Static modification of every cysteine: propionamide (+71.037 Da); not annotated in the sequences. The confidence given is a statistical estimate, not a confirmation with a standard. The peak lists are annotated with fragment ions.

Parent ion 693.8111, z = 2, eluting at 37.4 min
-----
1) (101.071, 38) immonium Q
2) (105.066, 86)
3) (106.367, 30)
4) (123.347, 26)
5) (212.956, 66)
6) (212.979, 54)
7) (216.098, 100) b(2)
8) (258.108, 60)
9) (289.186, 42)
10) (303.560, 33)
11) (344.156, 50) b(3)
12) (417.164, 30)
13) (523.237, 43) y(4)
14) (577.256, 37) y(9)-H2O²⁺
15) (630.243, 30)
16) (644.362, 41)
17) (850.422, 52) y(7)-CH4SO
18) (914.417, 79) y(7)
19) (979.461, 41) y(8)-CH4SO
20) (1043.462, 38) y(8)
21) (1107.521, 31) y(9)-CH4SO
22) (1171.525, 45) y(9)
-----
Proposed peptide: SQQEFMLM(ox)NSR, 70%; else SQQEFM(ox)LMNSR, 15%
The doubt is over which residue is modified.
Precursor neutral mass: 1385.608 Da

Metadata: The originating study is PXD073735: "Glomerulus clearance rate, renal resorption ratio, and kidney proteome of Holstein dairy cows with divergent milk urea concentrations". This sample is of Bos taurus origin. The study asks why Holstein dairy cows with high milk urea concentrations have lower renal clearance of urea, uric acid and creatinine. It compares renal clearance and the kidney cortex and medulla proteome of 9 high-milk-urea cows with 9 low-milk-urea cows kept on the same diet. Sample conditions: strain: German Holstein; material: kidney cortex and medulla; medium: total mixed ration, 15% crude protein. Cleavage enzyme: trypsin. Acquired on Q Exactive HF.